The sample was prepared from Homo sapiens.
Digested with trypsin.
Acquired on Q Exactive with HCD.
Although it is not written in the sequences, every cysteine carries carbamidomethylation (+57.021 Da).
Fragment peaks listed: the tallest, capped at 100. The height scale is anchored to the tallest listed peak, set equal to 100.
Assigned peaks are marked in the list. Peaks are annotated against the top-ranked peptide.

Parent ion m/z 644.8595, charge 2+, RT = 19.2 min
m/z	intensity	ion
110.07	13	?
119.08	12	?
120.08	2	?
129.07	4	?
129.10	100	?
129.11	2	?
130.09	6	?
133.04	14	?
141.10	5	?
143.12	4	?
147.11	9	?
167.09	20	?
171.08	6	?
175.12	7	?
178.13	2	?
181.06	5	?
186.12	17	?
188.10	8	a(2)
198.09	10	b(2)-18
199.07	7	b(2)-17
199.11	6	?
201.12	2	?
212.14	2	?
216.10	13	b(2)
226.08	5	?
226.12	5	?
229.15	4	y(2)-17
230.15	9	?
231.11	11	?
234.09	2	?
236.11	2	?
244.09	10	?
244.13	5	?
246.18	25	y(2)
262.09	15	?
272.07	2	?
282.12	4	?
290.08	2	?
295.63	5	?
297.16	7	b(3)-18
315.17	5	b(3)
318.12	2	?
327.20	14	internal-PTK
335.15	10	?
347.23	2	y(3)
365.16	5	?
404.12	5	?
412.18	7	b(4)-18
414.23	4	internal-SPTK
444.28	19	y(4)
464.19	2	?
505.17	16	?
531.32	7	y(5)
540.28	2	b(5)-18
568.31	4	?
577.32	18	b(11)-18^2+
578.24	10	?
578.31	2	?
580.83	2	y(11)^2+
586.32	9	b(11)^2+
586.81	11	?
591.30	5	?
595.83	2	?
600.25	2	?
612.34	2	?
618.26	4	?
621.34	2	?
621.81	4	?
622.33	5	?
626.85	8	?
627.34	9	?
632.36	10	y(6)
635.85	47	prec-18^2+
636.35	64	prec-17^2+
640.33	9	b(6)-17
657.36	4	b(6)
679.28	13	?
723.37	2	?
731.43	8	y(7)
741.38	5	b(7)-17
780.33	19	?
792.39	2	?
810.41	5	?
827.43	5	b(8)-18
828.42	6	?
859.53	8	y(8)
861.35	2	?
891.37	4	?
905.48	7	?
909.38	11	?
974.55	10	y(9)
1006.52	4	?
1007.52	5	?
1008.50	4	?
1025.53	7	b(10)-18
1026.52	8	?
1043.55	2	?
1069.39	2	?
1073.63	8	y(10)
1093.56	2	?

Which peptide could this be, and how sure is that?
1) QSVDKVTSPTKV, probability 99%

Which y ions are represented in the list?
y2, y3, y4, y5, y6, y7, y8, y9, y10 and y11.

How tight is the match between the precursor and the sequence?
The m/z calculates to 644.8590, so the error is +0.8 ppm.

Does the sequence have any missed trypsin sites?
Missed sites: 2, after K5 and K11.

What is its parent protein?
Caldesmon (CALD1, Q05682), residues 782 to 793.